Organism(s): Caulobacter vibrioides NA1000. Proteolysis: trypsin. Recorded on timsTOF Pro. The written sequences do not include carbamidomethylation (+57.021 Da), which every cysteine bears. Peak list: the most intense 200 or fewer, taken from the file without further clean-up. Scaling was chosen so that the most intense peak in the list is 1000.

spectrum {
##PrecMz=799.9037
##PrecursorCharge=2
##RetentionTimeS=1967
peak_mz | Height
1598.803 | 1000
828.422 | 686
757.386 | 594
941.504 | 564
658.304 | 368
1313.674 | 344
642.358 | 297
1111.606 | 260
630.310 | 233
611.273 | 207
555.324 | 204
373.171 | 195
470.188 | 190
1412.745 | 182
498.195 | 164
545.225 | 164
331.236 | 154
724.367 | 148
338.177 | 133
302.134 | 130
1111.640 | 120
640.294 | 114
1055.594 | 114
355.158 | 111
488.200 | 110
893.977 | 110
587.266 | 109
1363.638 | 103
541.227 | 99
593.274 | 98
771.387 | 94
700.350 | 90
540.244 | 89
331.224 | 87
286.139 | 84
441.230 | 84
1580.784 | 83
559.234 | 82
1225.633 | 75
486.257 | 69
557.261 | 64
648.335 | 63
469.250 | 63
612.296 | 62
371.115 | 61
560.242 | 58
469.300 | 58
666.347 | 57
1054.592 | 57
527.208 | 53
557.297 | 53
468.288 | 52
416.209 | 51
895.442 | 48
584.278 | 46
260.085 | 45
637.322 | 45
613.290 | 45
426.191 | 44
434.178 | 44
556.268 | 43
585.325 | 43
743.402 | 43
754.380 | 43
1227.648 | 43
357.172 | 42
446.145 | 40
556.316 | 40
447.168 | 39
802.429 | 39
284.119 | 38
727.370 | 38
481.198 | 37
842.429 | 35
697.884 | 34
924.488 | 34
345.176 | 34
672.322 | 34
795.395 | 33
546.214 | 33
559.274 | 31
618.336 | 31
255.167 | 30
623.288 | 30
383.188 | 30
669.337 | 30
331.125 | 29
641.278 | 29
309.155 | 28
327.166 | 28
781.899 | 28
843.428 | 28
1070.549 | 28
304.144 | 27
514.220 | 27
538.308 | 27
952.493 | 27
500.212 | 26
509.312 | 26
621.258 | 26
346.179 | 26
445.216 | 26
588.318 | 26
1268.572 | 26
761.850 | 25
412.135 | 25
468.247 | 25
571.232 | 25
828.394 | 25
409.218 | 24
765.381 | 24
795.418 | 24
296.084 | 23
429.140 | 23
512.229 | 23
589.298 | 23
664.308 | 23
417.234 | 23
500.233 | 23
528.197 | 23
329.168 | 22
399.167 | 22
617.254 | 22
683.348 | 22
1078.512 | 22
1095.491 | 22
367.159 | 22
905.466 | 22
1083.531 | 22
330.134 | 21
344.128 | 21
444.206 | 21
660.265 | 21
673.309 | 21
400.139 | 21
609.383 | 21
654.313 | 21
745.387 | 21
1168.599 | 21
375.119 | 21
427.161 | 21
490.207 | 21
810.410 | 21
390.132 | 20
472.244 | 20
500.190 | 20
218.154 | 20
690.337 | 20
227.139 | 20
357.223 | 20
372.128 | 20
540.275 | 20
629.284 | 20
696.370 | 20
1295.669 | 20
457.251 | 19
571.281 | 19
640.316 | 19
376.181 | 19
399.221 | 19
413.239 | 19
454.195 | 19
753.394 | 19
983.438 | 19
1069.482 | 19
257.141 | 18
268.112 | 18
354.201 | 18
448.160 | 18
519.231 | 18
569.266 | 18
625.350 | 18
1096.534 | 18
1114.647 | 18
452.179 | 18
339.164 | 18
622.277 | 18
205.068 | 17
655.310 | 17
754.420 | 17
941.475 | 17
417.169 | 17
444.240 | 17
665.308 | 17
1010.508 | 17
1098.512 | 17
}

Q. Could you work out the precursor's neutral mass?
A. Multiplying (m/z − 1.00728) by 2 gives a neutral mass of 1597.793 Da.

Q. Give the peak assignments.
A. 218.154 [y2 +AK] | 331.236 [y3 +I] | 468.288 [y4 +H] | 555.324 [y5 +S] | 642.358 [y6 +S] | 757.386 [y7 +D] | 828.422 [y8 +A] | 941.504 [y9 +L] | 1054.592 [y10 +L] | 1111.606 [y11 +G] | 556.316 [y11(2+)] | 1313.674 [y13 +SD] | 1412.745 [y14 +V] | 286.139 [b3 +ADV] | 373.171 [b4 +S] | 488.200 [b5 +D] | 545.225 [b6 +G] | 658.304 [b7 +L] | 771.387 [b8 +L] | 842.429 [b9 +A] | 1268.572 [b13] | 538.308 [y5-NH3] | 810.410 [y8-H2O] | 924.488 [y9-NH3] | 1295.669 [y13-H2O] | 648.335 [y13-H2O(2+)] | 355.158 [b4-H2O] | 470.188 [b5-H2O] | 527.208 [b6-H2O] | 640.294 [b7-H2O] | 1363.638 [b14-H2O] | 345.176 [a4] | 630.310 [a7] | 1598.803 [precursor] | 302.134 [int. DVS] | 399.221 [int. DGLL] | 409.218 [int. SHIA] | 413.239 [int. LLAD] | 427.161 [int. DSSH] | 843.428 [b9+i]

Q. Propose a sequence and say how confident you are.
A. ADVSDGLLADSSHIAK (prob. 99%)

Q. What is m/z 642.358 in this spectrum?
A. m/z 642.358, ion y6, the last 6 residues (SSHIAK), charge 1+.